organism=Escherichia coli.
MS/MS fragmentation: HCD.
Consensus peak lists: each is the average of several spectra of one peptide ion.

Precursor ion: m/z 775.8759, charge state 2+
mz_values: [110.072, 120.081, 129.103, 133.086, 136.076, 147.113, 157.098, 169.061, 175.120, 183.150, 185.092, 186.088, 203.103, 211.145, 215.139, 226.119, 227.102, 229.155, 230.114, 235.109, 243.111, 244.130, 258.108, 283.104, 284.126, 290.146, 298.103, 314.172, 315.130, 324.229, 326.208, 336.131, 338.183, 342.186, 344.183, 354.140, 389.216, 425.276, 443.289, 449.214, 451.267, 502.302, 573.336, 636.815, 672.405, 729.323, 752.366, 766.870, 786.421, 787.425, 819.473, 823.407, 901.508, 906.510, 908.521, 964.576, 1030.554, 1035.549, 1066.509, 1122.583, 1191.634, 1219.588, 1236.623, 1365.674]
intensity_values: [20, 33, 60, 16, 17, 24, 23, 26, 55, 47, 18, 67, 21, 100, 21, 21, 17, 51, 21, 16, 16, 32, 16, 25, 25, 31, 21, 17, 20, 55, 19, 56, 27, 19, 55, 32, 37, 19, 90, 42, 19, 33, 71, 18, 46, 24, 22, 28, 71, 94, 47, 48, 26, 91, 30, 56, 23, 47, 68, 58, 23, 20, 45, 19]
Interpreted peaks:
y1 +R: 175.120
y2 +D: 290.146
y3 +V: 389.216
y4 +L: 502.302
y5 +A: 573.336
y6 +V: 672.405
y7 +F: 819.473
y8 +S: 906.510
y9 +E: 1035.549
y10 +S: 1122.583
y11 +N: 1236.623
y12 +E: 1365.674
b2 +AN: 186.088
b3 +E: 315.130
y11-NH3: 1219.588
b2-NH3: 169.061
b3-NH3: 298.103
p-H2O++: 766.870
imm F: 120.081
Candidate: ANENSESFVALVDR
Probability: 99%
Molecular formula: C65H103N19O25 | Explained intensity: 34% | Residues the ladder does not order: A1-N2